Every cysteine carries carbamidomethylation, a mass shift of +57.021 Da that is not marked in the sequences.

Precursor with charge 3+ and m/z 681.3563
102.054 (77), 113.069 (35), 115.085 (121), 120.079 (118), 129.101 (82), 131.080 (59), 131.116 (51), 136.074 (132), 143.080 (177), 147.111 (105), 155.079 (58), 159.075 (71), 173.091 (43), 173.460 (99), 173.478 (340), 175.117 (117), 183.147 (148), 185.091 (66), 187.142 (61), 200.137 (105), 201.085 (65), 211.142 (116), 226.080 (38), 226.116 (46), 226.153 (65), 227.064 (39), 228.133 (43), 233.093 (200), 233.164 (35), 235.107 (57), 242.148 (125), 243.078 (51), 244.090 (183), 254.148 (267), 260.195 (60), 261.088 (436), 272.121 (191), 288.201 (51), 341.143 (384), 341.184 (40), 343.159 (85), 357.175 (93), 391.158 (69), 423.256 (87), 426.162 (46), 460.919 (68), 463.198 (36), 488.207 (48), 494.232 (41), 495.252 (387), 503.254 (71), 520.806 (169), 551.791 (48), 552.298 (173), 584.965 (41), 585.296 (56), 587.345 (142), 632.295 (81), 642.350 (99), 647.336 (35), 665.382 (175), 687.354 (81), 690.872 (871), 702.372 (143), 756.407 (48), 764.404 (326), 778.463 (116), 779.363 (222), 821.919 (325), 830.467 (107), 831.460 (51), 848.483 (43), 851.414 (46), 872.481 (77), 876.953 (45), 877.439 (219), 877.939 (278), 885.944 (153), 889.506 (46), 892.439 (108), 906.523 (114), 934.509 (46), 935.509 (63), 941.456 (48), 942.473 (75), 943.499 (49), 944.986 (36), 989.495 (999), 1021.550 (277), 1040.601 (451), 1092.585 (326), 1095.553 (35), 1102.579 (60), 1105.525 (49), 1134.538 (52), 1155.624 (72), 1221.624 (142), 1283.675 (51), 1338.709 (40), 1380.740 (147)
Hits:
#1 GTIQDFPGADPLKDAEVLR (confidence 99%)
Modified residues: none
Molecular formula: C90H144N24O30
Calculated mass: 2041.0480 Da
Order not shown by the fragments: G1-T2, G8-A9, P11-L12, A15-V17
Annotation:
ion	m/z
y1	175.117
y2	288.201
y5	587.345
y6	702.372
y7	830.467
y9	1040.601
y9^2	520.806
y10	1155.624
y12	1283.675
y12^2	642.350
y13	1380.740
y13^2	690.872
y14^2	764.404
y15^2	821.919
y16^2	885.944
b2	159.075
b17^2	877.939
y16-H2O^2	876.953
y16-NH3^2	877.439
b3-H2O	254.148
a2	131.080
internal-PGA	226.116
internal-GAD	244.090
internal-PGAD	341.143
internal-IQD	357.175
internal-QDF	391.158
internal-QDFP	488.207
Imm-E	102.054
Imm-F	120.079

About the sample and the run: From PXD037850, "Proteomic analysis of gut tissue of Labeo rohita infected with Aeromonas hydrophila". Derived from Labeo rohita. The sample: material: intestine tissue; treatment: vehicle (PBS injection); time: 48 hours post infection. Cleavage enzyme: trypsin. Fragmentation was carried out by HCD, with Orbitrap Fusion as the instrument.